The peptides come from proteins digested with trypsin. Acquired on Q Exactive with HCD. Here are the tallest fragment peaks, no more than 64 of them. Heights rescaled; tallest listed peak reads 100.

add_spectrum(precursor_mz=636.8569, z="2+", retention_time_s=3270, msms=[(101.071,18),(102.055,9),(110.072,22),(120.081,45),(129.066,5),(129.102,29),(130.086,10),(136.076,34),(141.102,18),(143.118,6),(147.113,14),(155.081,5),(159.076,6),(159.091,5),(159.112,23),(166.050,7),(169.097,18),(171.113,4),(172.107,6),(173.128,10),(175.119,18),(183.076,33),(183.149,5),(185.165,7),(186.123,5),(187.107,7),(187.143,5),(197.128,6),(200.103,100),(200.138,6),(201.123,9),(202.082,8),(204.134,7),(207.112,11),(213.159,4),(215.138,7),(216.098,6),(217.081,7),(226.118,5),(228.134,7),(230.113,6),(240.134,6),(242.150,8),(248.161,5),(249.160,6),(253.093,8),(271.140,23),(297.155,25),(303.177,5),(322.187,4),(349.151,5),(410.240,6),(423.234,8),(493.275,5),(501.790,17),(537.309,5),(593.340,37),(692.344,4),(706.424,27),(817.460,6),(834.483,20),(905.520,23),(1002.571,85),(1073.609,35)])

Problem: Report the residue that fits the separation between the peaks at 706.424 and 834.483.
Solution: The separation is 128.059, consistent with glutamine (Q) at residue mass 128.059.

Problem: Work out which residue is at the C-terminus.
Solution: Arginine [R].

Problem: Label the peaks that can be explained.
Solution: 175.119 y1 +R | 322.187 y2 +F | 423.234 y3 +T | 593.340 y5 +GL | 706.424 y6 +L | 834.483 y7 +Q | 905.520 y8 +A | 1002.571 y9 +P | 501.790 y9++ | 1073.609 y10 +A | 537.309 y10++ | 200.103 b2 +AQ | 271.140 b3 +A | 817.460 y7-NH3 | 493.275 y9-NH3++ | 183.076 b2-NH3 | 172.107 a2 | 141.102 int(AP-CO) | 143.118 int(LG-CO) | 169.097 int(AP) | 171.113 int(LG) | 187.143 int(LT-CO) | 197.128 int(LT-H2O) | 215.138 int(LT) | 240.134 int(APA) | 242.150 int(QL) | 297.155 int(QAP) | 410.240 int(PAQL) | 101.071 Imm-Q | 120.081 Imm-F

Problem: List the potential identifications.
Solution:
1) AQAPAQLGLTFR - 0.99

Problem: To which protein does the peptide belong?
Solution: Elongin-B (EloB, O44226), residues 70 to 81.

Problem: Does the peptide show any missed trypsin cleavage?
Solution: No missed cleavages.

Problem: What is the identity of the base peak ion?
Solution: Identity of m/z 200.103: b2 - the first 2 residues (AQ), charge 1+.

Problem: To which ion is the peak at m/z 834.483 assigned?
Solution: m/z 834.483 corresponds to y7, i.e. the last 7 residues (QLGLTFR), charge 1+.